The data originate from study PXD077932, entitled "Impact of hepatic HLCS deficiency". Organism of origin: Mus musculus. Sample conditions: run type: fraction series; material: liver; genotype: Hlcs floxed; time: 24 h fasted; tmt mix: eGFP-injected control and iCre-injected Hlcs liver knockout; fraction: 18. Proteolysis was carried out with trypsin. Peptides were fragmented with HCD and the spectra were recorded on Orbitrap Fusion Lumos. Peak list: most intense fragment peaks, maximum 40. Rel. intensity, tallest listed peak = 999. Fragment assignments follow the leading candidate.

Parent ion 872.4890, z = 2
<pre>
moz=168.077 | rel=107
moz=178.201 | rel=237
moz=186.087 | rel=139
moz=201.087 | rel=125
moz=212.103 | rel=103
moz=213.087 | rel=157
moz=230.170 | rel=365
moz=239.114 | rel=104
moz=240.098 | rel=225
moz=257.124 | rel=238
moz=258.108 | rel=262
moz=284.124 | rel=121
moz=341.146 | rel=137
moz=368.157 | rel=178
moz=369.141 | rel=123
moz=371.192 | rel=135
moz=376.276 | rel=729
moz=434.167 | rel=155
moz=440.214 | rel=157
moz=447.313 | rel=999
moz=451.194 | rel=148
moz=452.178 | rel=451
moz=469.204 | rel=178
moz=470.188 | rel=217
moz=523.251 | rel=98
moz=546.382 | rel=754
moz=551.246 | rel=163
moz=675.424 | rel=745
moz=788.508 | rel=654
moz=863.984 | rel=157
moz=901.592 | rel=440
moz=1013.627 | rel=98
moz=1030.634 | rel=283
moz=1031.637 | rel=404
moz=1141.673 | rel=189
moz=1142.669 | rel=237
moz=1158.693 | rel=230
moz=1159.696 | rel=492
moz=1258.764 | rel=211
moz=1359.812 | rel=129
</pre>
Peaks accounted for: 376.276 y1 | 447.313 y2 | 546.382 y3 | 675.424 y4 | 788.508 y5 | 901.592 y6 | 1030.634 y7 | 1158.693 y8 | 186.087 b2 | 257.124 b3 | 1141.673 y8-NH3 | 168.077 b2-H2O | 239.114 b3-H2O | 240.098 b3-NH3 | 368.157 b4-H2O | 369.141 b4-NH3 | 469.204 b5-H2O | 470.188 b5-NH3 | 201.087 internal AE | 258.108 internal QE | 371.192 internal QEL | 230.170 whole tag | 1142.669 y8-NH3 13C
Peptide candidates:
  QGAETVQELLEVAK[TMT6plex] | 0.99
Mods: a TMT 6/10/11-plex tag on K14 | Chemical formula: C73[13C]4H131N18[15N]O26 | Mass error: +1.0 ppm | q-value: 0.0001 | Organism: Mus musculus | Measured neutral mass: 1742.963 Da